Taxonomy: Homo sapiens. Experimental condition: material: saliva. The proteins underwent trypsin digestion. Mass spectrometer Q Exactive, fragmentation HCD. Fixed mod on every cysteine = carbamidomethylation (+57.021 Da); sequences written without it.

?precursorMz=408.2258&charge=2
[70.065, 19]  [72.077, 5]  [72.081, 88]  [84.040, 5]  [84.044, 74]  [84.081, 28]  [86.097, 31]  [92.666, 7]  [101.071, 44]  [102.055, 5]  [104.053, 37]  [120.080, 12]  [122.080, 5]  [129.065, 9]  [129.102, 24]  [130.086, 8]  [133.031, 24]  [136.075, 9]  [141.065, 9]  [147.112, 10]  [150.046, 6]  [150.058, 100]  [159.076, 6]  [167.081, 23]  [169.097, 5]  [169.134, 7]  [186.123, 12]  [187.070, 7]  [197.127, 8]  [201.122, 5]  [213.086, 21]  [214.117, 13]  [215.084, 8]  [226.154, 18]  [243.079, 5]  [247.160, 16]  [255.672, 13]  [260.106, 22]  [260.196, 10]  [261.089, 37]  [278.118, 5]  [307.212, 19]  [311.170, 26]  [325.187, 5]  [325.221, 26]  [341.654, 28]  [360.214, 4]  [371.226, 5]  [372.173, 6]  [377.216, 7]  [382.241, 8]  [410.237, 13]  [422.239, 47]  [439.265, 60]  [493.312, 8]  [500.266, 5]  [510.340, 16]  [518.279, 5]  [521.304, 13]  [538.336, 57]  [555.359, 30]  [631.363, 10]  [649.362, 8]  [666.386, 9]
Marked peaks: 150.058 -> y1; 278.118 -> y2; 226.154 -> b2; 325.221 -> b3; 439.265 -> b4; 538.336 -> b5; 666.386 -> b6; 260.106 -> y2-H2O; 261.089 -> y2-NH3; 307.212 -> b3-H2O; 422.239 -> b4-NH3; 521.304 -> b5-NH3; 649.362 -> b6-NH3; 325.187 -> b6-NH3++; 510.340 -> a5; 169.134 -> int. PV-CO; 186.123 -> int. VN-CO; 197.127 -> int. PV; 214.117 -> int. VN; 311.170 -> int. PVN; 410.237 -> int. PVNV; 70.065 -> P immonium; 72.081 -> V immonium; 84.044 -> Q-NH3 immonium; 84.081 -> K-NH3 immonium; 101.071 -> Q immonium; 104.053 -> M immonium
Call: KPVNVQM 0.95
Elemental formula: C35H62N10O10S
Mass error: -0.1 ppm
Bonds covered: 5 of 6
Protein match: Protein-glutamine gamma-glutamyltransferase E (TGM3, Q08188)
Taxon: Homo sapiens
Precursor neutral mass: 814.437 Da
Termini: one end was not made by the enzyme